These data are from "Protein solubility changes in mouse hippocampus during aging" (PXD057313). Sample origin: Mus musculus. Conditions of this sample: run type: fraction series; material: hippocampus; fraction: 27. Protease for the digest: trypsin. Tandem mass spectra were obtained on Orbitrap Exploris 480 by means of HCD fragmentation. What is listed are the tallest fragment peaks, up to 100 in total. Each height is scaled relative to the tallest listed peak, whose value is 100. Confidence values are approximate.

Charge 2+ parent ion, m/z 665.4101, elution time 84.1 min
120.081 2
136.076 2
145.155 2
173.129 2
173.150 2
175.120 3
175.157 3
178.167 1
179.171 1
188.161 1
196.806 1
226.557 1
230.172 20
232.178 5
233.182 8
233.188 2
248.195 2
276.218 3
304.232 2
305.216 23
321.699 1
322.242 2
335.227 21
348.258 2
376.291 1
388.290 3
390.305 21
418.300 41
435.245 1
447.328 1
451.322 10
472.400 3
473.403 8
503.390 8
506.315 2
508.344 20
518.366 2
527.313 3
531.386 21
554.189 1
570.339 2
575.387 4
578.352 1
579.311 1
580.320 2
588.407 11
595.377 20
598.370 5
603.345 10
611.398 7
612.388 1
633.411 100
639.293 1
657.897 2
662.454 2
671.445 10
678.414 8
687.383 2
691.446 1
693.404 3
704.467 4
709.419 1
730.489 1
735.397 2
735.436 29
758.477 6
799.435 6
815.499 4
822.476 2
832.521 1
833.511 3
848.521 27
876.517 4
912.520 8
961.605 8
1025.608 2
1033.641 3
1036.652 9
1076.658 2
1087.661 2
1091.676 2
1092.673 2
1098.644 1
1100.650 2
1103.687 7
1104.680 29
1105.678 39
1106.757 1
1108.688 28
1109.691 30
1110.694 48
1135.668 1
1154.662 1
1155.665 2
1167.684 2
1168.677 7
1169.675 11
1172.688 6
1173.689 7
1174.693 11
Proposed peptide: (tmtpro)-LLGM(ox)SGK(tmtpro) [secure]
Formula: C46[13C]14H106N10[15N]4O16S; Calculated monoisotopic mass: 1328.7983 Da; Error: +5.5 ppm; Intensity explained: 46%; Bond coverage: 6 of 6; Source protein: Nucleophosmin (Npm1, Q61937); Order not shown by the fragments: none
Fragment annotation: y1 +K(tmtpro) at 451.322, y2 +G at 508.344, y3 +S at 595.377, y5 +GM(ox) at 799.435, y6 +L at 912.520, b1 +(tmtpro)-L at 418.300, b2 +L at 531.386, b3 +G at 588.407, b4 +M(ox) at 735.436, b5 +S at 822.476, y3-NH3 at 578.352, y4-CH4SO at 678.414, y6-CH4SO at 848.521, b4-CH4SO at 671.445, b5-CH4SO at 758.477, b6-CH4SO at 815.499, a1 at 390.305, a2 at 503.390, precursor-CH4SO++ at 633.411, intact tag at 305.216